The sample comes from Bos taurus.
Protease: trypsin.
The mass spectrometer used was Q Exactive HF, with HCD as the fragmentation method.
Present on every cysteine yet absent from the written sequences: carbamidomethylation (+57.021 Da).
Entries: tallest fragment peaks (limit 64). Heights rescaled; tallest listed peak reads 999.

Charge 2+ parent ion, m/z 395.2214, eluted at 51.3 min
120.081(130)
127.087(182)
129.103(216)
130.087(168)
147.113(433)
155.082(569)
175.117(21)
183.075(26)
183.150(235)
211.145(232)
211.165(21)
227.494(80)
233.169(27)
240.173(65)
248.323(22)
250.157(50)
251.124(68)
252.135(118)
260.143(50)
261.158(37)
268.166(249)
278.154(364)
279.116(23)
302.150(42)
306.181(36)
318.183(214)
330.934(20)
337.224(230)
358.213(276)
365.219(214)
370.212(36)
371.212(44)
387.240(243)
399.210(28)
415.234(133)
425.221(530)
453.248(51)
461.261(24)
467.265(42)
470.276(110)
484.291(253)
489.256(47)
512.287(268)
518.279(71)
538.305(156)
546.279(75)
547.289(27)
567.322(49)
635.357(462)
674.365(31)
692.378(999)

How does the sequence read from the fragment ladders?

The precursor is at m/z 395.2214, its charge is 2+, and its neutral mass is 788.428 Da.

The y series goes from the C-terminus, and its starting value is water plus a proton (19.018):
y1 147.113: +128.095 = K
y2 278.154: +131.041 = M
y3 425.221: +147.067 = F
y4 538.305: +113.084 = L/I
y5 635.357: +97.052 = P
y6 692.378: +57.021 = G
Between the last y ion and the whole peptide (MH+): 97.06 = P

b ladder, read from the N-terminal end, beginning with a proton (1.007):
b2 155.082: +154.075 = possibly G + P
b3 252.135: +97.053 = P
b4 365.219: +113.084 = L/I
b5 512.287: +147.068 = F
MH+ less water exceeds the last b ion by 259.14, corresponding to possibly K + M

Spectrum assigned to PGPLFMK (calc. 788.425 Da). Caveat: nothing in these steps tells L from I.

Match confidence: 0.99
Assigned peaks: 120.081: imm(F) | 127.087: a2 | 129.103: y1-18 | 130.087: y1-17 | 147.113: y1 | 155.082: b2 | 183.150: int(PL-28) | 211.145: int(PL) | 252.135: b3 | 260.143: y2-18 | 261.158: int(LF) | 268.166: int(GPL) | 278.154: y2 | 279.116: int(FM) | 318.183: y5(2+) | 337.224: a4 | 358.213: int(PLF) | 365.219: b4 | 415.234: int(GPLF) | 425.221: y3 | 484.291: a5 | 489.256: int(PLFM) | 512.287: b5 | 538.305: y4 | 635.357: y5 | 692.378: y6